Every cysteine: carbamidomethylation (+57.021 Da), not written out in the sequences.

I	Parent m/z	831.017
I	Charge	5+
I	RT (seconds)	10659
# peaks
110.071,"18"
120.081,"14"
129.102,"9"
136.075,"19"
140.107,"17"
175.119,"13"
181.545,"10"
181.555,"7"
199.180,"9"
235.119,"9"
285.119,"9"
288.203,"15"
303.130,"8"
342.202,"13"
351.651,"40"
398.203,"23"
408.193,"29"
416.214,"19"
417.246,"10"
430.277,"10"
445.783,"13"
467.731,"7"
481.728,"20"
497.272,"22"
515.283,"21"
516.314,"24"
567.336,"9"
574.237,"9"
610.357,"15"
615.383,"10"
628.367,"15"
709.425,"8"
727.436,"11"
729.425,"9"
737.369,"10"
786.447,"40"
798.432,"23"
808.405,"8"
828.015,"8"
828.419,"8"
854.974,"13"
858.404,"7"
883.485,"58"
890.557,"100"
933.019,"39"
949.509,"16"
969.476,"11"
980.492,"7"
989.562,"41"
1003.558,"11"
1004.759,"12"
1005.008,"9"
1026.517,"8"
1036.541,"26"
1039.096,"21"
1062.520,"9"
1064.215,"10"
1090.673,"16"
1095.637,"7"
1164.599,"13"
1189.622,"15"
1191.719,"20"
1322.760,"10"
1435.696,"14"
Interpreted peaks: y1+ +R 175.119; y2+ +L 288.203; y3+ +E 417.246; y4+ +V 516.314; y5+ +V 615.383; y6+ +N 729.425; y7+ +G 786.447; y8+ +Y 949.509; y9+ +S 1036.541; y10+ +Q 1164.599; b2+ +HP 235.119; b5+ +DSH 574.237; b6++ +Q 351.651; b7++ +L 408.193; b8++ +F 481.728; int(VEL) 342.202; imm. H 110.071; imm. F 120.081; imm. Y 136.075
Top candidate: HPDSHQLFIGNLPHEVDKSELK[Propionyl]DFFQSYGNVVELR
Est. probability: 0.20
Next best: HPDSHQLFIGNLPHEVDK[Propionyl]SELKDFFQSYGNVVELR - 0.10; other - 0.70
The site of the modification is ambiguous.

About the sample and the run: The study's record names Escherichia coli and Homo sapiens. Recorded for this sample: strain: A549; material: cells; treatment: 4% formaldehyde fixation; dose: 1 mM labeling reagent; time: 30 min labeling; medium: Ham's F-12K with 10% FBS. Digested with trypsin. Note that the data were acquired on Orbitrap Eclipse with HCD fragmentation.